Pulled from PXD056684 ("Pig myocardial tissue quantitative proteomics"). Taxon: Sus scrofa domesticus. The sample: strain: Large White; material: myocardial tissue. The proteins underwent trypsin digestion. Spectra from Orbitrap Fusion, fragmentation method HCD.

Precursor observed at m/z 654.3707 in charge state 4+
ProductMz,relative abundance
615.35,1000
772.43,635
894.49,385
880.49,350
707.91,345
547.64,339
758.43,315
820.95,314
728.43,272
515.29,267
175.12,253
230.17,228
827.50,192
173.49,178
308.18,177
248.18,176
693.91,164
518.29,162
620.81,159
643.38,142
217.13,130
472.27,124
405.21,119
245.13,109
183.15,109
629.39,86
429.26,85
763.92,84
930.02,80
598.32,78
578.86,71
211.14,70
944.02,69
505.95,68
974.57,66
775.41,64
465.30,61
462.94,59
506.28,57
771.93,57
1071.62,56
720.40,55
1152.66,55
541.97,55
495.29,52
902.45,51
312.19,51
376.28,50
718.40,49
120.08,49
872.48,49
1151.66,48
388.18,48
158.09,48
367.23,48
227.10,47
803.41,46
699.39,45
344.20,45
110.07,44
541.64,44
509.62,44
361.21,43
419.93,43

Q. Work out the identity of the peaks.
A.
y1: 175.12
y3: 405.21
y4: 518.29
y5: 615.35
y5 2+: 308.18
y6: 728.43
y7: 827.50
y8: 974.57
y9: 1071.62
b4 2+: 465.30
b6 2+: 578.86
b7 2+: 643.38
b7 3+: 429.26
b8 2+: 707.91
b8 3+: 472.27
b9 2+: 772.43
b9 3+: 515.29
b10 2+: 820.95
b10 3+: 547.64
b11 2+: 894.49
b12 2+: 944.02
y1-NH3: 158.09
y3-NH3: 388.18
y5-NH3: 598.32
b8-NH3 2+: 699.39
b9-NH3 2+: 763.92
int(LP-CO): 183.15
int(LP): 211.14
int(PF-CO): 217.13
int(EP): 227.10
int(PF): 245.13
int(PLT): 312.19
int(PFV): 344.20
imm F: 120.08
cleaved tag: 230.17

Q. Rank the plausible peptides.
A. (tmt)-RK(tmt)GEVQEEEPFVLPLTER - secure, 99%

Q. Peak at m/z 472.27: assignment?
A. The peak at m/z 472.27 belongs to b8 3+, i.e. the first 8 residues (RKGEVQEE), charge 3+.